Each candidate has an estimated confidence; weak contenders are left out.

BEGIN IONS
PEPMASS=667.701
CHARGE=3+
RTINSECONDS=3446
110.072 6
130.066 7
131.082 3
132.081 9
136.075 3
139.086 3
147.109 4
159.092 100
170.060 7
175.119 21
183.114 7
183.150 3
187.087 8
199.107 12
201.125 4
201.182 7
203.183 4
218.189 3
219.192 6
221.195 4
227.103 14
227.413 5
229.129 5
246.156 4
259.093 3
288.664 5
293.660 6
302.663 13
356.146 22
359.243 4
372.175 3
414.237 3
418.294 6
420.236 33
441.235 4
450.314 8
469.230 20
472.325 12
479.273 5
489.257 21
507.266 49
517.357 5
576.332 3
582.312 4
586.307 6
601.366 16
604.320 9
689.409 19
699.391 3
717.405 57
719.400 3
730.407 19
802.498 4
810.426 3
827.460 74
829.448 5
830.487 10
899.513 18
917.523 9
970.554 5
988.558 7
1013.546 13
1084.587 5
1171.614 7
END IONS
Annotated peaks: 175.119 y1 +R; 246.156 y2 +A; 359.243 y3 +I; 472.325 y4 +L; 601.366 y5 +E; 730.407 y6 +E; 827.460 y7 +P; 414.237 y7(2+); 1013.546 y8 +W; 1084.587 y9 +A; 1171.614 y10 +S; 586.307 y10(2+); 699.391 y12(2+) +LI; 420.236 b1 +[iTRAQ8plex]-D; 507.266 b2 +S; 604.320 b3 +P; 717.405 b4 +L; 830.487 b5 +I; 917.523 b6 +S; 988.558 b7 +A; 229.129 y2-NH3; 810.426 y7-NH3; 489.257 b2-H2O; 899.513 b6-H2O; 970.554 b7-H2O; 479.273 a2; 576.332 a3; 689.409 a4; 802.498 a5; 183.114 IS-H2O internal; 199.107 PE-CO internal; 201.125 IS internal; 227.103 PE internal; 259.093 EE internal; 356.146 PEE internal; 372.175 EEL internal; 469.230 PEEL internal; 582.312 PEELI internal; 159.092 imm. W
Suggested sequence: [iTRAQ8plex]-DSPLISAWPEELIAR
ID confidence: firm
Formula: C84[13C]7H145N22[15N]O27
Theoretical neutral mass: 2000.0885 Da
Bond coverage: 14 of 14
Neutral mass: 2000.081 Da
Order not fixed by the main ion series: none

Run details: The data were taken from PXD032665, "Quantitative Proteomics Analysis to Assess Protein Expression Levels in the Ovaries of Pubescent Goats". The material is from Capra hircus. Recorded for this sample: strain: Anhui white goat; material: ovary; itraq mix: prepubertal and pubertal ovaries. The protein sample was treated with trypsin for digestion. Data acquired on Q Exactive HF.